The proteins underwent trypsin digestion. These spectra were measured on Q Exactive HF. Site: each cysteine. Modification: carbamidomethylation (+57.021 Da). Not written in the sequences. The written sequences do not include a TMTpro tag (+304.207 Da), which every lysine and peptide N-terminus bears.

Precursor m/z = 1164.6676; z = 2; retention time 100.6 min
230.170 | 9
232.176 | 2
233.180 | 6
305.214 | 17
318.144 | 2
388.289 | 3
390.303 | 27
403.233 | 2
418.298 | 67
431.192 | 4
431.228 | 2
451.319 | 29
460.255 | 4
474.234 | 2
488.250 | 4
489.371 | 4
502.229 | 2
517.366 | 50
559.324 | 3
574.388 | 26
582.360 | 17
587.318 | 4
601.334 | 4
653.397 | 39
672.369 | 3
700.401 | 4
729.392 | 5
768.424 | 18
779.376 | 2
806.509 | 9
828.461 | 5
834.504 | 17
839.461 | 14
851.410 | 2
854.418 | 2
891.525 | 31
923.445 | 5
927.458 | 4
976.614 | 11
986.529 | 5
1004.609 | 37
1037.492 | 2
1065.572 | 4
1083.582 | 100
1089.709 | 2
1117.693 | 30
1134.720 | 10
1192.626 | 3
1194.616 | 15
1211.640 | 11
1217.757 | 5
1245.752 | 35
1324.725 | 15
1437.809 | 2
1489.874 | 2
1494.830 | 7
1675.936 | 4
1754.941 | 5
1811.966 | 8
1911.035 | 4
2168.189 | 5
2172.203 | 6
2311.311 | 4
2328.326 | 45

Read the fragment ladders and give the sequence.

The neutral mass of the precursor (m/z 1164.6676, 2+) is 2327.321 Da.

Series: y; read from: C-terminus; start: water plus a proton (19.018):
y1 451.319: +432.301 = K(+304.21)
y2 582.360: +131.041 = M
y3 653.397: +71.037 = A
y4 768.424: +115.027 = D
y5 839.461: +71.037 = A
y6 986.529: +147.068 = F
y7 1083.582: +97.053 = P
y8 1211.640: +128.058 = Q
y9 1324.725: +113.085 = L/I
y10 1437.809: +113.084 = L/I
y11 1494.830: +57.021 = G
y13 1754.941: +260.111 = tentatively L/I + M(+15.99), or P + Y, order unknown
y14 1811.966: +57.025 = G
y15 1911.035: +99.069 = V
MH+ exceeds the last y ion by 417.29, corresponding to L/I with the terminal +304.21

Series: b; read from: N-terminus; start: a proton (1.007):
b1 418.298: +417.291 = L/I with the terminal +304.21
b2 517.366: +99.068 = V
b3 574.388: +57.022 = G
b5 834.504: +260.116 = tentatively L/I + M(+15.99), or P + Y, order unknown
b6 891.525: +57.021 = G
b7 1004.609: +113.084 = L/I
b8 1117.693: +113.084 = L/I
b9 1245.752: +128.059 = Q
b11 1489.874: +244.122 = tentatively F + P, or L/I + M, order unknown
b? 1675.936: +186.062 = tentatively W, or A + D, or E + G, order unknown
MH+ less water exceeds the last b ion by 634.38, corresponding to unidentified residues

What the steps support is LVG<260.116>GLLQPFADAMK; they leave the rest open. Mass does not tell L from I, so L stands for either.

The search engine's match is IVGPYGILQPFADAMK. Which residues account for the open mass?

Gap 260.116 -> PY (260.116)
Peptide mass: 2327.321 Da (calculated).

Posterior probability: 99%
Fragment ions:
1083.582: y7
418.298: b1
517.366: b2
2328.326: parent
653.397: y3
1004.609: b7
1245.752: b9
891.525: b6
1117.693: b8
451.319: y1
390.303: a1
574.388: b3
768.424: y4
582.360: y2
305.214: whole tag
834.504: b5
1324.725: y9
1194.616: y8-NH3
839.461: y5
976.614: a7
1211.640: y8
806.509: a5
1811.966: y14
1494.830: y11
986.529: y6
1754.941: y13
1217.757: a9
1675.936: b13
489.371: a2
1065.572: y7-H2O
431.192: internal-PFAD
1911.035: y15
672.369: internal-PYGILQ
1437.809: y10
318.144: internal-GPY
502.229: internal-PFADA
431.228: internal-PYGI
1489.874: b11